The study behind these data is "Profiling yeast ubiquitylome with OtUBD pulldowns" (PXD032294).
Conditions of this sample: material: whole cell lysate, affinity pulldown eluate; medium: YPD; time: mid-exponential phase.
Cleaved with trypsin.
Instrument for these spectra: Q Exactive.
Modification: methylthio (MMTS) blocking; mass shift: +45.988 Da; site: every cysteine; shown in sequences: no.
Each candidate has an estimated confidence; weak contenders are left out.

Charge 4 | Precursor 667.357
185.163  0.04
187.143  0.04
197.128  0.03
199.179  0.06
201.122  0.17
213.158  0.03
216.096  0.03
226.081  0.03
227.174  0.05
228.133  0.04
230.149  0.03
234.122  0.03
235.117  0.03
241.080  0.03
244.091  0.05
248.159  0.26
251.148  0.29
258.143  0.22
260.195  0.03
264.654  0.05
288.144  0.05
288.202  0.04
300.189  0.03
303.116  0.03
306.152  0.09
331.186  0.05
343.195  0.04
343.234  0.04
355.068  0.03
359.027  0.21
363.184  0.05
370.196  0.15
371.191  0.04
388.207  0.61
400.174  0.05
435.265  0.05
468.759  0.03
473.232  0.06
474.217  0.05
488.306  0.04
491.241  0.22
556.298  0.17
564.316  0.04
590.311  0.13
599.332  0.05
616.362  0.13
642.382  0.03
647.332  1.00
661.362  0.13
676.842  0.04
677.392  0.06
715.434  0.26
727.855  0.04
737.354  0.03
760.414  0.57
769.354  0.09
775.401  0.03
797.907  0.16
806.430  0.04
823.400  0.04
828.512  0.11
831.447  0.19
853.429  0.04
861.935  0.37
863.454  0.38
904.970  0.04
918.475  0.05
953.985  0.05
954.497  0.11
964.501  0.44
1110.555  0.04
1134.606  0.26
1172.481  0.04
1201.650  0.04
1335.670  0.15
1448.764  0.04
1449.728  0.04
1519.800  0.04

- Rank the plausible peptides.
  IHHPAPTSIFNHLEQLALGVQDTK
Match confidence: almost certain

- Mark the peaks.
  {"647.332": "y6", "388.207": "b3", "760.414": "y7", "861.935": "b15++", "251.148": "b2", "248.159": "y2", "491.241": "y4", "831.447": "y8", "556.298": "b5", "201.122": "internal SI", "797.907": "b14++", "370.196": "b3-H2O", "590.311": "y5", "306.152": "internal HPA", "473.232": "y4-H2O", "244.091": "internal QD", "363.184": "y3", "474.217": "y4-NH3", "953.985": "b17++", "918.475": "b16++", "371.191": "internal LEQ", "904.970": "y16-NH3++", "228.133": "internal VQ", "676.842": "b12++", "853.429": "b15-NH3++", "230.149": "y2-H2O", "216.096": "internal QD-CO", "235.117": "internal HP", "468.759": "b9-H2O++"}

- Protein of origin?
  Clustered mitochondria protein 1 (CLU1, Q03690), residues 1100 to 1123.